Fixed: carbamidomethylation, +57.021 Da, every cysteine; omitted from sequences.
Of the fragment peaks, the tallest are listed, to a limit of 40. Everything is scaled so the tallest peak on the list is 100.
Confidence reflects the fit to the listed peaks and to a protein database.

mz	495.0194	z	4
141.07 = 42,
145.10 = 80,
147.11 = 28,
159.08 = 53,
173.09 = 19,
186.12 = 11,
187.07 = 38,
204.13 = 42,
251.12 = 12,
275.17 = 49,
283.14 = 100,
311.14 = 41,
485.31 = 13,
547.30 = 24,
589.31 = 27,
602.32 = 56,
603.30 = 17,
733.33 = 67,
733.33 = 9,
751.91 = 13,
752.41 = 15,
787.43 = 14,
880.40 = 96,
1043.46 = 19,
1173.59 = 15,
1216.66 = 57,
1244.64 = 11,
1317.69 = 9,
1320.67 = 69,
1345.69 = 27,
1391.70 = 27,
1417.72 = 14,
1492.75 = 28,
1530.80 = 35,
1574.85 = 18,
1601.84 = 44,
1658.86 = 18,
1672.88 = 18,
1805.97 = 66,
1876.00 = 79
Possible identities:
- TAGIFRDEREVAFPIAGK (0.90)
PTMs: none | Theoretical neutral mass: 1976.0480 Da | Precursor mass error: +0.3 ppm | Share of listed intensity explained: 31% | Bonds covered: 8 of 17 | Taxon: Caenorhabditis elegans | Residues the ladder does not order: G3-D7, E8-A12, P14-I15
Ion assignments:
145.10: a2
147.11: y1
173.09: b2
186.12: y2-H2O
204.13: y2
275.17: y3
485.31: y5
1216.66: y11
1317.69: a12
1345.69: b12
1492.75: b13
1876.00: y17

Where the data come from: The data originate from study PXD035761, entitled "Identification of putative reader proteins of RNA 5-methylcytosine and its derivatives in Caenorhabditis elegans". Organism of origin: Caenorhabditis elegans. Proteolysis was carried out with trypsin. The peptides were measured on Q Exactive. Fragment peaks have been charge-reduced to 1+ wherever their charge could be determined.